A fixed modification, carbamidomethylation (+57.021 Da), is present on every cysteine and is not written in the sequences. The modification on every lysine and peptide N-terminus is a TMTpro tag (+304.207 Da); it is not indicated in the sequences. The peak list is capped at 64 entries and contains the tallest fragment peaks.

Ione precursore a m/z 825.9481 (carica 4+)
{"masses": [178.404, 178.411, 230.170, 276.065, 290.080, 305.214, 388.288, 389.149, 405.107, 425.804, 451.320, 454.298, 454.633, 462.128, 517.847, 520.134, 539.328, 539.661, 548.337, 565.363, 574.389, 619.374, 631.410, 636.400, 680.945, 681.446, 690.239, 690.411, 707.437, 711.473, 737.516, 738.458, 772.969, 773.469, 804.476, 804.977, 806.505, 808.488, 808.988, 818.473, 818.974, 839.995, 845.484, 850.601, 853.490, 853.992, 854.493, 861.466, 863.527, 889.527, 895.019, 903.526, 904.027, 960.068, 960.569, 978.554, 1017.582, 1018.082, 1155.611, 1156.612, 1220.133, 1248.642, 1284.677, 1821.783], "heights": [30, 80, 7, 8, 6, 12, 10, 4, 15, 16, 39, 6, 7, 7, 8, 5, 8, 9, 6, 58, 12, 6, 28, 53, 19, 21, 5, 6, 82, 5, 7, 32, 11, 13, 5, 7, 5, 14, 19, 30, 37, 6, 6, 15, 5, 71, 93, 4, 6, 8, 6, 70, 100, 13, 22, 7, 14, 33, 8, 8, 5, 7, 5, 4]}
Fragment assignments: 451.32 [y1+]; 565.36 [y2+]; 636.40 [y3+]; 707.44 [y4+]; 806.51 [y5+]; 863.53 [y6+]; 978.55 [y7+]; 737.52 [b1+]; 850.60 [b2+]; 425.80 [b2++]; 517.85 [b4++]; 574.39 [b5++]; 631.41 [b6++]; 680.95 [b7++]; 738.46 [b8++]; 818.47 [b9++]; 853.99 [b10++]; 903.53 [b11++]; 960.07 [b12++]; 1017.58 [b13++]; 548.34 [y2-NH3+]; 619.37 [y3-NH3+]; 690.41 [y4-NH3+]; 845.48 [b10-NH3++]; 895.02 [b11-NH3++]; 276.07 [internal-DC]; 290.08 [internal-CE]; 389.15 [internal-LDC]; 405.11 [internal-DCE]; 462.13 [internal-CEDG]; 520.13 [internal-DCED]; 305.21 [intact tag]; 681.45 [b7++ iso1]; 818.97 [b9++ iso1]; 854.49 [b10++ iso1]; 904.03 [b11++ iso1]; 960.57 [b12++ iso1]
Peptide matches:
* KIPSLNVDCAVLDCEDGVAANK [secure]
Chemical formula: C123[13C]21H241N31[15N]6O45S2
Cleavages seen: 19 of 21
Protein's organism: Homo sapiens

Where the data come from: Sample origin: Homo sapiens. Sample details: strain: HCT116; material: cell lysate; extract: soluble fraction after 48-58 °C heat gradient; multiplexed treatments: water control, O-acetyl-ADP-ribose, ADP-ribose, nicotinamide, NAD, AMP (1 mM each). Digestion was done with trypsin. For these measurements the instrument was Orbitrap Fusion Lumos and fragmentation was done by HCD.